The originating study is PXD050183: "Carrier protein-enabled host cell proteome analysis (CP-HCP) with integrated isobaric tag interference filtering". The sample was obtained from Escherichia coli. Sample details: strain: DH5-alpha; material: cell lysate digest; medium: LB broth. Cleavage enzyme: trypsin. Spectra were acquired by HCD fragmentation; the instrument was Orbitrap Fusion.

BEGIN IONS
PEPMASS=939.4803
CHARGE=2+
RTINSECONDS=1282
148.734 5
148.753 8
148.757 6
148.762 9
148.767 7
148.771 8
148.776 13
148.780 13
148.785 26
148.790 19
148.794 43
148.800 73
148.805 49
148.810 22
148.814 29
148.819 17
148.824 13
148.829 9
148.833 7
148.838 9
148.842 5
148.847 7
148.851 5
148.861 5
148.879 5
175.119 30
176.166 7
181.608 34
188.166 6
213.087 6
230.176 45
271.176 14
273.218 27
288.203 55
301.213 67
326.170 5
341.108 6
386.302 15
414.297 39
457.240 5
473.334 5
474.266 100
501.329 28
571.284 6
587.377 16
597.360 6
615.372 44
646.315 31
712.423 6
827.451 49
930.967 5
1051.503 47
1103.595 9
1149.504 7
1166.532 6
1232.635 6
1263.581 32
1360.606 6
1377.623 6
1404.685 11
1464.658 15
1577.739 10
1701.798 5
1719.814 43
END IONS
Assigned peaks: y1 +R (175.119); y2 +L (288.203); y4 +GE (474.266); y6 +GD (646.315); y9 +LYE (1051.503); y10 +D (1166.532); y11 +P (1263.581); y12 +N (1377.623); y13 +S (1464.658); y14 +L (1577.739); b2 +[TMT6plex]-AL (414.297); b3 +S (501.329); b4 +N (615.372); b5 +P (712.423); b6 +D (827.451); b8 +LY (1103.595); b9 +E (1232.635); b11 +GD (1404.685); y2-NH3 (271.176); y4-NH3 (457.240); y5-H2O (571.284); y10-NH3 (1149.504); y12-NH3 (1360.606); b4-H2O (597.360); a2 (386.302); a3 (473.334); parent-NH3(2+) (930.967); internal PD (213.087); internal PDL (326.170)
Sequences that fit:
#1 [TMT6plex]-ALSNPDLYEGDGELR 99%
Elemental formula: C78[13C]4H129N20[15N]O29
Intensity explained: 47%
Cleavages seen: 11 of 14
Protein: Chaperone protein HtpG (htpG, P0A6Z5)
Location: 50-64
Protein's organism: Escherichia coli
Neutral mass: 1876.946 Da
Stretches of unproven order: L7-Y8, G10-D11, G12-E13